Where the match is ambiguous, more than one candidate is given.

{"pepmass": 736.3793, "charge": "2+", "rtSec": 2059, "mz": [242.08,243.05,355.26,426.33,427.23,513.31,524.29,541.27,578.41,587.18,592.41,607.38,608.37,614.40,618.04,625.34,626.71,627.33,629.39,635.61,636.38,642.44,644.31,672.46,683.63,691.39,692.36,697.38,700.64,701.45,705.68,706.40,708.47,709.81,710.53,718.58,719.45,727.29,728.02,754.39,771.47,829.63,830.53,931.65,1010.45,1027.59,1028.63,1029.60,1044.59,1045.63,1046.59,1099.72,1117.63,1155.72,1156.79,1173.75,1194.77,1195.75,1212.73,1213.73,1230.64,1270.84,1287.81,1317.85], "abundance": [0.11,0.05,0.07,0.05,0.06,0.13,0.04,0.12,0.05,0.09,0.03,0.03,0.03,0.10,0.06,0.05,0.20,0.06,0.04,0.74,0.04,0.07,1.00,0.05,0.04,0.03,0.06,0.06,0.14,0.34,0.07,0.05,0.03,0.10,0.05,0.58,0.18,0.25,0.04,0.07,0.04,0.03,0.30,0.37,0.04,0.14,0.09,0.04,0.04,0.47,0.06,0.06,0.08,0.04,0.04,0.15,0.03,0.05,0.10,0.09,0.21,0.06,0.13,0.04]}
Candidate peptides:
1. AINQNTESTSAISK[Label:13C(6)15N(2)] (very strong)
Error: +2.4 ppm
Backbone bonds with an ion: 11 of 13
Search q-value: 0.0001
Source protein: Uncharacterized protein (NWMN_0413, A0A0H3KAX8)
Protein positions: 12-25
Taxon: Staphylococcus aureus
Precursor neutral mass: 1470.744 Da
Residues the ladder does not order: A1-I2, T9-S10
Labelled peaks: 242.08 -> y2; 355.26 -> y3; 426.33 -> y4; 614.40 -> y6; 701.45 -> y7; 830.53 -> y8; 931.65 -> y9; 1045.63 -> y10; 1173.75 -> y11; 587.18 -> y11 2+; 1287.81 -> y12; 644.31 -> y12 2+; 427.23 -> b4; 541.27 -> b5; 642.44 -> b6; 771.47 -> b7; 1117.63 -> b11; 1230.64 -> b12; 1317.85 -> b13; 1027.59 -> y10-H2O; 1155.72 -> y11-H2O; 635.61 -> y12-H2O 2+; 524.29 -> b5-NH3; 625.34 -> b6-NH3; 754.39 -> b7-NH3; 1212.73 -> b12-H2O; 513.31 -> y5 or a5; 727.29 -> precursor-H2O 2+

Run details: The sample was prepared from Staphylococcus aureus subsp. aureus str. Newman. The proteins had been digested by trypsin. Frag. method: CID. Fragment masses are of low resolution, good to about 0.5 m/z.